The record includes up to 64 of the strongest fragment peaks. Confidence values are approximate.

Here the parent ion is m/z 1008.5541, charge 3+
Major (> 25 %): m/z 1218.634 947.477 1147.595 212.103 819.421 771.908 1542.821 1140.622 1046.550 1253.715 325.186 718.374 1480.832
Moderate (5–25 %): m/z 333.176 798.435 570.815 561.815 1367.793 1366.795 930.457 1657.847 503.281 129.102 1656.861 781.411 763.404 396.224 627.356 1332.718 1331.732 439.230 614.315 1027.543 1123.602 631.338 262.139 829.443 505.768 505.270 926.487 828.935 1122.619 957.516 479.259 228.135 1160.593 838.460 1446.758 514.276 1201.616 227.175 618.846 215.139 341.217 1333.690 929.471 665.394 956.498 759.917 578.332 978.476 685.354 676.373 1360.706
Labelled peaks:
mz,ion
129.10,y1-H2O
212.10,NP internal
215.14,TL internal
227.18,LL internal
228.14,NI internal
262.14,y2
325.19,INP internal
333.18,y3
341.22,LIN internal
396.22,PNIA internal
439.23,INPN internal
503.28,y5
505.27,b9-H2O 2+
505.77,b9-NH3 2+
514.28,b9 2+
561.82,b10-H2O 2+
570.82,b10 2+
614.32,y6-NH3
618.85,b11-NH3 2+
627.36,b11 2+
631.34,y6
685.35,b6
718.37,y7
763.40,y15-NH3 2+
771.91,y15 2+
781.41,b7-NH3
798.44,b7
819.42,y8
828.94,y16 2+
829.44,y16 2+ isotope
926.49,b8
929.47,y9-H2O
930.46,y9-NH3
947.48,y9
1027.54,b9
1046.55,y10
1122.62,b10-H2O
1123.60,b10-NH3
1140.62,b10
1147.60,y11
1201.62,y12-NH3
1218.63,y12
1253.72,b11
1331.73,y13
1366.80,b12
1367.79,b12 isotope
1480.83,b13
1542.82,y15
1656.86,y16
Match: ALKEENIQTLLINPNIATVQTSQGLADK with an M+1 precursor (probable, 90%)
PTMs: none
Calculated mass: 3021.6346 Da
Source protein: Multifunctional protein CAD (CAD, P27708)
Observed mass: 3022.640 Da (M+1 peak)
Order taken from the database: A1-N6, P14-N15, G24-L25, D27-K28

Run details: Source species: Homo sapiens. The peptides result from digestion with trypsin. Fragmented by HCD.